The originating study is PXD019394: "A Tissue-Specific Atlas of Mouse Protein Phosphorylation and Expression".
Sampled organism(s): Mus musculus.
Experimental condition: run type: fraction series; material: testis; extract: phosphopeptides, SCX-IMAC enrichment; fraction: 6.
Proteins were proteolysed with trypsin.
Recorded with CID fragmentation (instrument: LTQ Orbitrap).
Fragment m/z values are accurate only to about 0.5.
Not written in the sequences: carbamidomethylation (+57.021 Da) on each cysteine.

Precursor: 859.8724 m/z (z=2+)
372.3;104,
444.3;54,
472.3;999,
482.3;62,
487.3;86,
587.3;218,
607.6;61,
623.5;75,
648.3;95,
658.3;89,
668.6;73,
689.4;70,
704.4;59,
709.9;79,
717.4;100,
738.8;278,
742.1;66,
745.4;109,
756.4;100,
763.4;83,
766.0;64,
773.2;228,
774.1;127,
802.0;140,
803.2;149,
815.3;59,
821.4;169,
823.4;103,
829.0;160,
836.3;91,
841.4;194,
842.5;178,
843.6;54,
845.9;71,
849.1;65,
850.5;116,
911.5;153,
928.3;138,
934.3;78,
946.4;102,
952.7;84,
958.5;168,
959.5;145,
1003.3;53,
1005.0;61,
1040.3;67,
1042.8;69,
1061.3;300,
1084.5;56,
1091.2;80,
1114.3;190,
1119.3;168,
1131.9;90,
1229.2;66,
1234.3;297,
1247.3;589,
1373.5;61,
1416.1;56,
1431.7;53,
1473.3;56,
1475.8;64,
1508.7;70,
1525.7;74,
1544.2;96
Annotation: y4 (472.3), y5 (587.3), y6 (658.3), y12 2+ (738.8), b6-H2O (742.1), y7 (773.2), y7 13C (774.1), prec-H2O 2+ (850.5), b7-H2O (928.3), b7 (946.4), b8 (1061.3), b9-H2O (1114.3), y9 (1119.3), y10 (1234.3), b10 (1247.3)
Rank 1: ELLEDCWDADPEAR
Est. probability: 99%
Modified residues: only the fixed ones
Intensity explained: 47%
Cleavages seen: 7 of 13
Protein match: Anti-Muellerian hormone type-2 receptor (Amhr2, Q8K592)
Organism: Mus musculus
Precursor neutral mass: 1717.730 Da
Order taken from the database: E1-L2, L3-E4, C6-W7, P11-R14